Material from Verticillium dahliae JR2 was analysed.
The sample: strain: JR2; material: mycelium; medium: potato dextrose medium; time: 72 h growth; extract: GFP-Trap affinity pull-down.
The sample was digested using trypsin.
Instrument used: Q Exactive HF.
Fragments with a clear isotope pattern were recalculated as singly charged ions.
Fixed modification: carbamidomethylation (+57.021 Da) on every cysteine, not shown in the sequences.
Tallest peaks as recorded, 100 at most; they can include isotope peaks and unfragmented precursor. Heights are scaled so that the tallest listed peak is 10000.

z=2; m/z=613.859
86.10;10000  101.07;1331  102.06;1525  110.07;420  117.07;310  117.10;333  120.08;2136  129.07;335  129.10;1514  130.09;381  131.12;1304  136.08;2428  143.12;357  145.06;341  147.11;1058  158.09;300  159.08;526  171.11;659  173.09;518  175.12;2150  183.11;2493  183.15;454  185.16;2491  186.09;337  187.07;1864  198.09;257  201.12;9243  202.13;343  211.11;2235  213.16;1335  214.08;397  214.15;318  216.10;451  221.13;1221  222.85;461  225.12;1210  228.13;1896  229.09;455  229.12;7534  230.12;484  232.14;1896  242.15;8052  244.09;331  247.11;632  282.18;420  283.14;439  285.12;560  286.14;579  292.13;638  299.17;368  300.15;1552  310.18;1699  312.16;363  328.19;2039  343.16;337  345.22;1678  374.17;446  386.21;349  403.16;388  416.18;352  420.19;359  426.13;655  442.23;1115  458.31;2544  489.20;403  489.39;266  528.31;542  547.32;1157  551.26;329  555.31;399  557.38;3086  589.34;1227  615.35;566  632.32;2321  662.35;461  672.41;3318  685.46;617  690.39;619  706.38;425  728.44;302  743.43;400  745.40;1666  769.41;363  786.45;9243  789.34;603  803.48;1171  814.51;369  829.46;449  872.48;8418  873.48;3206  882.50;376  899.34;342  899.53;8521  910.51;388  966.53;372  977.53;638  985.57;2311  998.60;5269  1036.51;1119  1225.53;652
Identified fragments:
m/z 175.12: y1 +R
m/z 232.14: y2 +G
m/z 345.22: y3 +L
m/z 458.31: y4 +L
m/z 557.38: y5 +V
m/z 672.41: y6 +D
m/z 786.45: y7 +N
m/z 899.53: y8 +L
m/z 998.60: y9 +V
m/z 229.12: b2 +EV
m/z 328.19: b3 +V
m/z 555.31: b5 +LN
m/z 769.41: b7 +DV
m/z 882.50: b8 +L
m/z 158.09: y1-NH3
m/z 211.11: b2-H2O
m/z 310.18: b3-H2O
m/z 102.06: a1
m/z 201.12: a2
m/z 143.12: internal LG-CO
m/z 171.11: internal LG
m/z 185.16: internal VL-CO
m/z 213.16: internal VL
m/z 228.13: internal LN
m/z 343.16: internal LND
m/z 442.23: internal VLND
m/z 86.10: imm(L/I)
m/z 202.13: a2 13C
Proposed peptides:
#1 EVVLNDVLLGR 99%
Mods: none
Formula: C54H95N15O17
Monoisotopic mass: 1225.7030 Da
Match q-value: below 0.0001